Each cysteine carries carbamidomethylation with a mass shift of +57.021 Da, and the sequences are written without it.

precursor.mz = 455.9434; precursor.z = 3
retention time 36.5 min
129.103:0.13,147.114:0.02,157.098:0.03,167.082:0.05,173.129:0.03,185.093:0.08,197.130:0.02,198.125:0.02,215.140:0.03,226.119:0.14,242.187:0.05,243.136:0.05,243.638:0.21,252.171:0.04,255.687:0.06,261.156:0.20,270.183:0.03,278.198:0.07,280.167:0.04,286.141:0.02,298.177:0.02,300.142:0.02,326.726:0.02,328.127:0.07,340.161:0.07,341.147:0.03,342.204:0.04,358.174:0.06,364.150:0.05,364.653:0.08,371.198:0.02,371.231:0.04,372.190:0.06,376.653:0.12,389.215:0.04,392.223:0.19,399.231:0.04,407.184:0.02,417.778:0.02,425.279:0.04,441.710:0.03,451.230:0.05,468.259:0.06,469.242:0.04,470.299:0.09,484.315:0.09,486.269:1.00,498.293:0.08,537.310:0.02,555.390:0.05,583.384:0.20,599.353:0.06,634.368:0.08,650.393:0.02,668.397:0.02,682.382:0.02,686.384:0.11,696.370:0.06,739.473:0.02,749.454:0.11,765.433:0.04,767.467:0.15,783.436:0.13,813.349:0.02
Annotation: 486.269 -> y4 | 243.638 -> y4++ | 583.384 -> b5 | 261.156 -> y2 | 392.223 -> y7++ | 767.467 -> b7 | 226.119 -> int. PQ | 783.436 -> y7 | 129.103 -> y1-H2O | 749.454 -> b7-H2O | 686.384 -> y6 | 484.315 -> b4 | 470.299 -> int. KELV | 185.093 -> int. PS | 340.161 -> int. PQN | 599.353 -> y5 | 468.259 -> y4-H2O | 372.190 -> y3-NH3 | 167.082 -> int. PS-H2O | 555.390 -> a5 | 242.187 -> b2 | 243.136 -> int. EL | 469.242 -> y4-NH3 | 280.167 -> int. PSI-H2O | 765.433 -> y7-H2O | 371.231 -> b3 | 389.215 -> y3 | 342.204 -> int. ELV | 157.098 -> int. PS-CO | 215.140 -> int. EL-CO | 198.125 -> int. PQ-CO | 298.177 -> int. PSI | 739.473 -> a7 | 147.114 -> y1 | 197.130 -> int. VP
Rank 1: LKELVPSIPQNK (0.99)
Molecular formula: C62H108N16O18; Share of listed intensity explained: 75%; Protein: DNA-binding protein inhibitor ID-2 (ID2, Q02363); Location: 46-57; Protein's organism: Homo sapiens; Observed mass: 1364.808 Da; Residues the ladder does not order: L1-K2

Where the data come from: Derived from Homo sapiens. Digestion: trypsin. Dissociation method: HCD.